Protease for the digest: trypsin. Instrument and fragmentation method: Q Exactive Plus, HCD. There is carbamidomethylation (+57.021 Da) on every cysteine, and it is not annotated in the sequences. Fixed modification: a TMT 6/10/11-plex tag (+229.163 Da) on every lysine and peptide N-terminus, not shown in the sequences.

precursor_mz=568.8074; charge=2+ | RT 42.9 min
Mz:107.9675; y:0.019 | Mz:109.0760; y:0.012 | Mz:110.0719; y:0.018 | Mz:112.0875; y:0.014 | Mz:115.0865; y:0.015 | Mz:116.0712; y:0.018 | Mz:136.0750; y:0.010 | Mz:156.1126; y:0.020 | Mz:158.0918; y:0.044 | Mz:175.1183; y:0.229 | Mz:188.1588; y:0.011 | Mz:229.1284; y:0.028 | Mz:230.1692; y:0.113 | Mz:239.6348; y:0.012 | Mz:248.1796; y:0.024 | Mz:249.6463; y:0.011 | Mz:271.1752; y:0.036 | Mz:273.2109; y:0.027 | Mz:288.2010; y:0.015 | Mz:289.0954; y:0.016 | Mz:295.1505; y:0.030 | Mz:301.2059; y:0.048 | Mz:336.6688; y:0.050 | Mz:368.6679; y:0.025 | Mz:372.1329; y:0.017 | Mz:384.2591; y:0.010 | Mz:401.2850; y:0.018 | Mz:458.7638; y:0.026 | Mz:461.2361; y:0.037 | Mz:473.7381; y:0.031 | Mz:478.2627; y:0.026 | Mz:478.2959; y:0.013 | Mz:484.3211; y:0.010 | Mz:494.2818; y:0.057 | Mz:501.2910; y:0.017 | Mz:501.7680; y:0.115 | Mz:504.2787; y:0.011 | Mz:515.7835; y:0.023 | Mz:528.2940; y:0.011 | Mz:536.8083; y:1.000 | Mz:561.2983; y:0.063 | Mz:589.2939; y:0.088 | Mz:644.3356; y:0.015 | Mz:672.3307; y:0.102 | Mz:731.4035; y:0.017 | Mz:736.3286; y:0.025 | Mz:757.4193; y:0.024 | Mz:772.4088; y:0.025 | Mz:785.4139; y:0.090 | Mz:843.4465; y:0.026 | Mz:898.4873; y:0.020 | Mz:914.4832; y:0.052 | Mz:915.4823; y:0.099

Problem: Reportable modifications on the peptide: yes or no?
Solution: Yes, the following: oxidation on M4.

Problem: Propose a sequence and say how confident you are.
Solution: ACQM(+15.99)LLR [confident]

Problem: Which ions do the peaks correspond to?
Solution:
175.1183: y1
288.2010: y2
401.2850: y3
301.2059: b1
461.2361: b2
589.2939: b3
736.3286: b4
158.0918: y1-NH3
271.1752: y2-NH3
384.2591: y3-NH3
484.3211: y4-CH4SO
772.4088: y6-CH4SO
672.3307: b4-CH4SO
785.4139: b5-CH4SO
273.2109: a1
561.2983: a3
536.8083: p-CH4SO++
112.0875: immonium R-NH3
230.1692: intact tag